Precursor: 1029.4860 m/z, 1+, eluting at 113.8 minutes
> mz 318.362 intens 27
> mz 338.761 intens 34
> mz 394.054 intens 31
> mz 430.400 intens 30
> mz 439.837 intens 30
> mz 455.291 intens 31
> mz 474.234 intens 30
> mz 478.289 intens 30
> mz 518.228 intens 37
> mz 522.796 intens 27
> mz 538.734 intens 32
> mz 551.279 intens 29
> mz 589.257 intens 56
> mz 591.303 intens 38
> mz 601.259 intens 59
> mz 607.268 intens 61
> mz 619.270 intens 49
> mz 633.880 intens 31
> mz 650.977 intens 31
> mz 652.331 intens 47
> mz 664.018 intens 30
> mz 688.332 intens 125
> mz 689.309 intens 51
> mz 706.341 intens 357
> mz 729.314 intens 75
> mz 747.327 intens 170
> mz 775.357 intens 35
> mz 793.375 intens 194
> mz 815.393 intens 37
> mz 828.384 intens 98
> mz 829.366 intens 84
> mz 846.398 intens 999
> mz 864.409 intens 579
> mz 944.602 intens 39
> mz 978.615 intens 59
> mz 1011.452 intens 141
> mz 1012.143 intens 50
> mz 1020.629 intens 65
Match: DVYTQVSAF
Confidence: confident
Not ruled out: -
Modifications: none; Molecular formula: C47H68N10O16; From protein: Serine protease 57 (PRSS57, Q6UWY2); Species: Homo sapiens; Precursor neutral mass: 1028.479 Da
Peak assignments:
* 551.28 = y5
* 652.33 = y6
* 815.39 = y7
* 607.27 = b5
* 706.34 = b6
* 793.38 = b7
* 864.41 = b8
* 589.26 = b5-H2O
* 688.33 = b6-H2O
* 689.31 = b6-NH3
* 775.36 = b7-H2O
* 846.40 = b8-H2O

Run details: The sample material stems from Homo sapiens. The study profiles HLA class I and class II (HLA-DR) ligandomes of primary acute myeloid leukemia tumor samples and two AML cell lines to look for endogenous neoantigens from recurrent shared mutations such as NPM1. Thirteen patient PBMC samples were each measured three times with complementary acquisition methods on an Orbitrap Elite, and the cell lines were measured on a Fusion Lumos. Experimental condition: material: peripheral blood mononuclear cells; clinical group: acute myeloid leukemia; extract: HLA-bound peptides (immunoprecipitation). Proteolytic digestion was not part of the sample preparation. Ion dissociation was performed by CID.